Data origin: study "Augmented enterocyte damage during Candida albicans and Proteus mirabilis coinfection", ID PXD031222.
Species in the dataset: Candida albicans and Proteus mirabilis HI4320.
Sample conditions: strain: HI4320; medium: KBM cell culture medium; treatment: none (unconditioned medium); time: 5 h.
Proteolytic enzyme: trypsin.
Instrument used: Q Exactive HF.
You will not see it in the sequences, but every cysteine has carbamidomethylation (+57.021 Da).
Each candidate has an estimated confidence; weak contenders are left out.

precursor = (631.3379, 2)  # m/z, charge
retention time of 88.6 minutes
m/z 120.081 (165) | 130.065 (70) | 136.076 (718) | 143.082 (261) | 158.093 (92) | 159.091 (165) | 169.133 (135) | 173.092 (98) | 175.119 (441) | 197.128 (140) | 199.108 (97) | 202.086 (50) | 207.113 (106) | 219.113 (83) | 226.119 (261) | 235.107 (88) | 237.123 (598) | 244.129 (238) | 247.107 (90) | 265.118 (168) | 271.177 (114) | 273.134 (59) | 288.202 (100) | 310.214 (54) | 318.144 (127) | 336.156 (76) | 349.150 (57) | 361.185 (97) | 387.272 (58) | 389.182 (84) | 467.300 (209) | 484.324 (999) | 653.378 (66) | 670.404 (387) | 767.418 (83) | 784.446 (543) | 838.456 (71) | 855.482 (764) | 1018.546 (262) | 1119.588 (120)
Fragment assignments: 175.119 (y1), 288.202 (y2), 387.272 (y3), 484.324 (y4), 670.404 (y5), 784.446 (y6), 855.482 (y7), 1018.546 (y8), 1119.588 (y9), 143.082 (b2), 244.129 (b3), 158.093 (y1-NH3), 271.177 (y2-NH3), 467.300 (y4-NH3), 653.378 (y5-NH3), 767.418 (y6-NH3), 838.456 (y7-NH3), 226.119 (b3-H2O), 389.182 (b4-H2O), 169.133 (internal PV-CO), 173.092 (internal AT), 197.128 (internal PV), 207.113 (internal YA-CO), 235.107 (internal YA), 237.123 (internal TY-CO), 247.107 (internal TY-H2O), 265.118 (internal TY), 310.214 (internal PVL), 318.144 (internal ATY-H2O), 336.156 (internal ATY), 349.150 (internal YAN), 136.076 (immonium Y), 159.091 (immonium W)
Proposed sequence: AATYANWPVLR
Chance of being right: 99%
Chemical formula: C59H88N16O15 | Monoisotopic mass: 1260.6615 Da | Error: -0.2 ppm | Explained intensity: 93% | Cleavages seen: 9 of 10 | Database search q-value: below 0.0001